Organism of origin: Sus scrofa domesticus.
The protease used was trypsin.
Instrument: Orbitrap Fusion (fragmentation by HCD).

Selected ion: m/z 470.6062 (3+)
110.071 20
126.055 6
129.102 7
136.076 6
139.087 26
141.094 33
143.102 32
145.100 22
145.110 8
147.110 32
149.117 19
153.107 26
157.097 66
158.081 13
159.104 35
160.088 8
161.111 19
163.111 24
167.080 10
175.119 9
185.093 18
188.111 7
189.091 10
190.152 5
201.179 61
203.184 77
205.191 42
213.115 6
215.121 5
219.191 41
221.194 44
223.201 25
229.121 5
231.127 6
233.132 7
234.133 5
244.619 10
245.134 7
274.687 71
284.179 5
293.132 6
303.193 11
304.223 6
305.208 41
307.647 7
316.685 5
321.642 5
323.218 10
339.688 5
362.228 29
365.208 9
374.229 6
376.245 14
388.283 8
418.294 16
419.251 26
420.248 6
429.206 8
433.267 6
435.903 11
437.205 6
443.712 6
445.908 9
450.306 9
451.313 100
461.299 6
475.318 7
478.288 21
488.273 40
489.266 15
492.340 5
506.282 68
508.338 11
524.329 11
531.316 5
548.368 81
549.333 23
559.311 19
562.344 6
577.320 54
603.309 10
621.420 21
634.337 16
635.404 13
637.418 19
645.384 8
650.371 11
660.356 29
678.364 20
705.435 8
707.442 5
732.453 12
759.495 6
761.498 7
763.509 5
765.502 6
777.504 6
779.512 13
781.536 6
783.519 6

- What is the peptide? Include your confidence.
  #1 [+304.2054]-GGSATPSPK[+304.2054] - near certain

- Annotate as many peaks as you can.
  451.313 y1
548.368 y2
274.687 y2^2
635.404 y3
732.453 y4
362.228 b1
419.251 b2
506.282 b3
577.320 b4
678.364 b5
488.273 b3-H2O
559.311 b4-H2O
660.356 b5-H2O
478.288 a3
650.371 a5
305.208 cleaved tag